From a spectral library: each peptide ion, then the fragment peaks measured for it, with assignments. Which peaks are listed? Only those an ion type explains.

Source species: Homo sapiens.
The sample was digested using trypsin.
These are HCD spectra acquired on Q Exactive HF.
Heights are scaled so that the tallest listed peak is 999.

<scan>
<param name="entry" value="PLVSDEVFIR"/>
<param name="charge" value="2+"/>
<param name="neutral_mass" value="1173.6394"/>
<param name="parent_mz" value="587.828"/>
<mz>84.045 86.097 102.056 120.081 158.093 175.119 183.149 185.165 187.109 211.144 213.160 271.177 288.203 310.214 435.272 534.339 663.380 778.411 865.441 964.508 1077.594</mz>
<intensity>161 999 37 172 37 292 981 157 47 797 100 48 57 82 41 77 193 126 646 809 230</intensity>
<annotation>"immonium E-H2O" "immonium L/I" "immonium E" "immonium F" "y1-NH3" "y1" "a2" "int(LV-CO)" "int(VS)" "b2" "int(LV)" "y2-NH3" "y2" "b3" "y3" "y4" "y5" "y6" "y7" "y8" "y9"</annotation>
</scan>
P(correct): 99%

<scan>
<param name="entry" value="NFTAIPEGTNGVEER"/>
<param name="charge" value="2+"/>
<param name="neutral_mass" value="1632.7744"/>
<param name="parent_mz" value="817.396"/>
<mz>120.080 173.091 175.117 234.123 262.118 286.175 304.161 345.155 363.164 416.191 434.202 519.289 529.277 530.258 544.252 547.286 589.292 808.393 861.404 990.449 1069.487 1070.473 1087.498 1200.581 1271.622 1372.665</mz>
<intensity>29 23 25 115 176 12 29 167 49 315 109 25 19 16 53 39 14 29 58 26 24 39 999 69 62 47</intensity>
<annotation>"immonium F" "int(TA)" "y1" "a2" "b2" "int(TAI)" "y2" "b3-H2O" "b3" "b4-H2O" "b4" "a5" "b5-H2O" "b5-NH3" "y10 2+" "b5" "y5" "precursor-H2O 2+" "y8" "y9" "y10-H2O" "y10-NH3" "y10" "y11" "y12" "y13"</annotation>
</scan>
P(correct): 99%